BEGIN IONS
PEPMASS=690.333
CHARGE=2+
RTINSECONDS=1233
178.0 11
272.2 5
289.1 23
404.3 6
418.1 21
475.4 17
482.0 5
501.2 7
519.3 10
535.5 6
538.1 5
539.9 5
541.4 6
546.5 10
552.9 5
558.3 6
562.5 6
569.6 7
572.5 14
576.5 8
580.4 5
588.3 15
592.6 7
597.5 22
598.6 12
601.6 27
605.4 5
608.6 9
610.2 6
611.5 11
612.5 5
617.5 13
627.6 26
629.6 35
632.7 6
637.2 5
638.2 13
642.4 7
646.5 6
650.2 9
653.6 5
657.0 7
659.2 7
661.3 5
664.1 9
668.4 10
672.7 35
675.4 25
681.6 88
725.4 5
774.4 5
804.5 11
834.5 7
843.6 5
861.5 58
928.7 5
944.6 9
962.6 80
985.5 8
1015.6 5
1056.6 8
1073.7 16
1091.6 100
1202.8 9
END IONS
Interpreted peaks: 404.3 = y3 +TRK | 475.4 = y4 +A | 588.3 = y5 +I | 675.4 = y6 +S | 804.5 = y7 +E | 861.5 = y8 +G | 962.6 = y9 +T | 482.0 = y9(2+) | 1091.6 = y10 +E | 546.5 = y10(2+) | 289.1 = b2 +C(cam)Q | 418.1 = b3 +E | 519.3 = b4 +T | 617.5 = b11(2+) | 843.6 = y8-H2O | 944.6 = y9-H2O | 1073.7 = y10-H2O | 601.6 = y11-H2O(2+) | 272.2 = b2-NH3 | 501.2 = b4-H2O | 558.3 = b5-H2O | 774.4 = b7-H2O | 681.6 = precursor-H2O(2+)
Likeliest peptide: C(cam)QETGESIATRK (prob. 0.99)
Mods: carbamidomethylation on C1; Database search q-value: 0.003; Neutral mass: 1378.651 Da; Termini: one end was not made by the enzyme; Residues whose order the peaks leave open: C1-Q2, T10-R11

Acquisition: Experimental condition: run type: fraction series; organism: Candidatus Nanohaloarchaeum antarcticus with Halorubrum lacusprofundi (enrichment co-culture); material: cells (whole cell protein extract); extract: SDS-PAGE gel slice, in-gel trypsin digest; fraction: gel slice 52-95 kDa. Proteolysis was carried out with trypsin. The measurements were made on Orbitrap Fusion Lumos. Fragment masses are of low resolution, good to about 0.5 m/z.